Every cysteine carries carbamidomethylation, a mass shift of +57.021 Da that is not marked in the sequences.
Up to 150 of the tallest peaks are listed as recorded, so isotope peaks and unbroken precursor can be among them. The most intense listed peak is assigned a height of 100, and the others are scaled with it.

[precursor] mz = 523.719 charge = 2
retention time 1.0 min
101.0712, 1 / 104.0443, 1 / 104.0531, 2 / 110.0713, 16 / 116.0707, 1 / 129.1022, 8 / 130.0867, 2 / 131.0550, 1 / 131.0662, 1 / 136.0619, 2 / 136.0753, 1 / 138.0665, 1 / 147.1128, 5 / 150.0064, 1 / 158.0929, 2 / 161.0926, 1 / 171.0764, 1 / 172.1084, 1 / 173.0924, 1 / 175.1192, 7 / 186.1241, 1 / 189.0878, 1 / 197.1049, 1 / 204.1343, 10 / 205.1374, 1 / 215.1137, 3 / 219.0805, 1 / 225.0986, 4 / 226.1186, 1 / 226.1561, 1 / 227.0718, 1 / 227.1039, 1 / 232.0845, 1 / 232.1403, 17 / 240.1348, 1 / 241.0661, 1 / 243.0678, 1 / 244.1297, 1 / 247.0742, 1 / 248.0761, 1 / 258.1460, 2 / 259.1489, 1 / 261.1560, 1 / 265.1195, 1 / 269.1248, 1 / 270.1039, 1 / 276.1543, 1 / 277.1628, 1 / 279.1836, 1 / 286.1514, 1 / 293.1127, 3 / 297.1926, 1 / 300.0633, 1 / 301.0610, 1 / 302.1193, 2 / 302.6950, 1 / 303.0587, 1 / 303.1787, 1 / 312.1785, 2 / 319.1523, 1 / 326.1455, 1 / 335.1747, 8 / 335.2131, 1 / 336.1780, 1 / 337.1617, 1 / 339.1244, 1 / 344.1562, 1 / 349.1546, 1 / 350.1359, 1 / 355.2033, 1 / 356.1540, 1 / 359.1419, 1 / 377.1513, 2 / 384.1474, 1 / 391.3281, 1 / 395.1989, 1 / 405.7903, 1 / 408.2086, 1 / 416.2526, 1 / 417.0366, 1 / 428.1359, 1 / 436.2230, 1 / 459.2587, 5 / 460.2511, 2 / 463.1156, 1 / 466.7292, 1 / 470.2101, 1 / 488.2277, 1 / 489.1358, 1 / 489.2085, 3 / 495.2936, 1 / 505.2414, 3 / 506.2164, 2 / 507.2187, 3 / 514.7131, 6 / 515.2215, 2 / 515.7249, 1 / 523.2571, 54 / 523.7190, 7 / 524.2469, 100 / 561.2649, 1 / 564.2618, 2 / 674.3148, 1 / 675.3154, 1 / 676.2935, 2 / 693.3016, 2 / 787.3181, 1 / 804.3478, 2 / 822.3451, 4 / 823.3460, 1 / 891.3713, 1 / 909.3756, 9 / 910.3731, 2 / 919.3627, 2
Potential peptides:
1) HSEETCQR [secure]
Modified residues: only the fixed ones
Chemical formula: C39H63N15O17S
Share of listed intensity explained: 18%
Cleavages seen: 6 of 7
Residues whose order the peaks leave open: T5-C6
Annotated peaks:
101.0712 Imm-Q
110.0713 Imm-H
158.0929 y1-NH3
175.1192 y1
197.1049 a2
225.0986 b2
286.1514 y2-NH3
303.1787 y2
326.1455 a3
514.7131 prec-H2O^2
523.7190 prec^2
564.2618 y4
693.3016 y5
822.3451 y6
823.3460 y6+i
891.3713 y7-H2O
909.3756 y7
910.3731 y7+i

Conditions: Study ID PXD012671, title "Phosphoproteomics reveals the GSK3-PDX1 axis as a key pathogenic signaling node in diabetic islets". Organisms in this study: Homo sapiens and Mus musculus. Recorded for this sample: material: pancreatic islets. The protease here was trypsin. Setup: Q Exactive, HCD.